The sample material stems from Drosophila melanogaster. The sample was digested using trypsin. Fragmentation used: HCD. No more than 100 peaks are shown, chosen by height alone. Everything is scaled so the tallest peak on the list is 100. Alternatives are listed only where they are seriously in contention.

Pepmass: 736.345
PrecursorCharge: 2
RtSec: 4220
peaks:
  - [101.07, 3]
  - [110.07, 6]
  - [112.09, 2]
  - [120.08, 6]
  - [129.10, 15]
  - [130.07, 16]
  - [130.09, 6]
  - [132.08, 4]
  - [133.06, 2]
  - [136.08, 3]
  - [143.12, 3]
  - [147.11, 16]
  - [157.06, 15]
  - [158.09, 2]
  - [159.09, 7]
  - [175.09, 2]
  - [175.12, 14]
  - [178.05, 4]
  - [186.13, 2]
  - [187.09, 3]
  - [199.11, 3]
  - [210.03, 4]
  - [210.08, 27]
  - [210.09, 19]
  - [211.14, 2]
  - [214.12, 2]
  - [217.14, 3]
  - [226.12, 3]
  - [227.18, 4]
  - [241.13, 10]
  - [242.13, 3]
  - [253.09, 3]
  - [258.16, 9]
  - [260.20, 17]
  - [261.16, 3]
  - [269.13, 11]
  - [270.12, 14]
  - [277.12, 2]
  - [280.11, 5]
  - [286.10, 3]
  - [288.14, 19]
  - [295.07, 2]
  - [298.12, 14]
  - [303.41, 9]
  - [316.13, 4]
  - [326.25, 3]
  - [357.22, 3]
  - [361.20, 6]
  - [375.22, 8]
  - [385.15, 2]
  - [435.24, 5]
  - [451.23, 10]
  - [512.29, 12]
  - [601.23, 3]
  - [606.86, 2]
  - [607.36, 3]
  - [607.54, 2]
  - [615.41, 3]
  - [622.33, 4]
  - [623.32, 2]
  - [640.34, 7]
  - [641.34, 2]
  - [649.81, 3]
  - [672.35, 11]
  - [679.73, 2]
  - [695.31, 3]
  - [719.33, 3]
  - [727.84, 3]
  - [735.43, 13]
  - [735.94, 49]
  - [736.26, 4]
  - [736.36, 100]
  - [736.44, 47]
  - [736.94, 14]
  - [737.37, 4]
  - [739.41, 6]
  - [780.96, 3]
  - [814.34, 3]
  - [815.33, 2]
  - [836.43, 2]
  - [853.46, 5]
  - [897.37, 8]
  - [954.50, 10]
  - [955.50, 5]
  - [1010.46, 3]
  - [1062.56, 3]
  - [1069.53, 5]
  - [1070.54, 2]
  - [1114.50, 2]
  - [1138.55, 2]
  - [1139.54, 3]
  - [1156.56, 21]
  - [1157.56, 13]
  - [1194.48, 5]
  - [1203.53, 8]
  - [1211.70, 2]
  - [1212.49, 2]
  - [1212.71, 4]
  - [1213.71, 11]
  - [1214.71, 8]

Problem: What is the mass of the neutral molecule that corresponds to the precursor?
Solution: 1470.675 Da, the result of (m/z minus 1.00728) times 2.

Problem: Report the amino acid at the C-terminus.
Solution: Lysine, K.

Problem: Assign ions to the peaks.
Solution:
  147.11 y1
  260.20 y2
  375.22 y3
  512.29 y4
  640.34 y5
  739.41 y6
  853.46 y7
  954.50 y8
  1069.53 y9
  1156.56 y10
  316.13 b2
  1212.49 b10
  129.10 y1-H2O
  130.09 y1-NH3
  357.22 y3-H2O
  622.33 y5-H2O
  623.32 y5-NH3
  836.43 y7-NH3
  1138.55 y10-H2O
  1139.54 y10-NH3
  298.12 b2-H2O
  385.15 b3-H2O
  601.23 b5-H2O
  814.34 b7-H2O
  1194.48 b10-H2O
  288.14 a2
  727.84 p-NH3^2
  101.07 immonium Q
  110.07 immonium H
  159.09 immonium W
  641.34 y5 iso1
  955.50 y8 iso1
  1070.54 y9 iso1
  1157.56 y10 iso1

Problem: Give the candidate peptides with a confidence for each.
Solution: EWSDTNVQHDIK, probability 0.99

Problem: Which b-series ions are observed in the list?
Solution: b2 and b10.

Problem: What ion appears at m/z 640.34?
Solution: The peak at m/z 640.34 is the ion y5, which here means the last 5 residues (QHDIK), charge 1+.

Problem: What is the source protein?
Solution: Endoplasmic reticulum chaperone BiP (Hsc70-3, P29844), residues 103 to 114.

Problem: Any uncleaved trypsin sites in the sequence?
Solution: Zero.